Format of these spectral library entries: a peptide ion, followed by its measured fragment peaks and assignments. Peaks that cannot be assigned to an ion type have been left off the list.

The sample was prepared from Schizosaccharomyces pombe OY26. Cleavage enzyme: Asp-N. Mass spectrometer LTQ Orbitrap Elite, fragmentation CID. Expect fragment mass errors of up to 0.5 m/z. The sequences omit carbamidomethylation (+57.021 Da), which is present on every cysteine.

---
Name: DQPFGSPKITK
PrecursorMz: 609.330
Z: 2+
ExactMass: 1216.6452
mz_array: [487.81,974.46,730.41,975.46,478.77,656.31,244.00,632.02,731.48,877.43,226.02,568.29,489.11,711.13,970.50]
intensity_array: [100.0,47.7,20.4,19.9,12.6,10.7,10.5,9.2,8.2,6.4,4.9,4.2,3.3,3.1,3.1]
ann: ["y9^2+","y9","y7","y9 isotope","y9-H2O^2+","y6-NH3","b2","b6","y7 isotope","y8","b2-H2O","y5-H2O","y4","b7-H2O","b9"]
Match probability: 99%

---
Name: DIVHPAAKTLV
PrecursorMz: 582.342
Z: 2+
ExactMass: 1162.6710
mz_array: [699.42,465.26,832.47,523.77,418.86,704.37,409.94,437.25,201.04,836.49,468.27,466.25,818.51,833.45,229.05,705.31,350.16,837.67]
intensity_array: [100.0,48.9,32.5,30.2,29.7,21.5,17.8,16.7,15.8,14.9,14.6,14.0,12.6,11.9,11.2,8.4,8.2,5.3]
ann: ["y7","b4","b8","b10^2+","y8^2+","b7","y8-H2O^2+","a4","a2","y8","y9^2+","b4 isotope","y8-H2O","b8 isotope","b2","b7 isotope","y7^2+","y8 isotope"]
Match probability: 99%

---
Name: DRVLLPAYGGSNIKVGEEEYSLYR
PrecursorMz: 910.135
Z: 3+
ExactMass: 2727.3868
mz_array: [1145.51,1244.64,872.38,1146.52,1245.67,597.35,792.38,1356.71,1373.76,959.38,1372.64,928.54,701.44,598.38,765.38,1088.55,830.53,1357.68,1243.55,1130.51,929.46,1129.51,622.25,484.27,702.41,678.87,686.86]
intensity_array: [100.0,89.8,86.6,81.8,56.5,40.1,36.7,31.2,25.9,25.6,25.3,23.8,20.9,20.7,20.6,17.7,16.6,16.1,16.0,12.7,12.3,12.0,10.5,10.3,9.9,9.6,9.4]
ann: ["y9","y10","y15^2+","y9 isotope","y10 isotope","b5","b15^2+","b13","y11 isotope","y7","y11","b8","y5","b5 isotope","b7","y8","y6","b13 isotope","b12","b21-H2O^2+","b8 isotope","b11","b12^2+","b4","y5 isotope","b13^2+","y11^2+"]
Match probability: 99%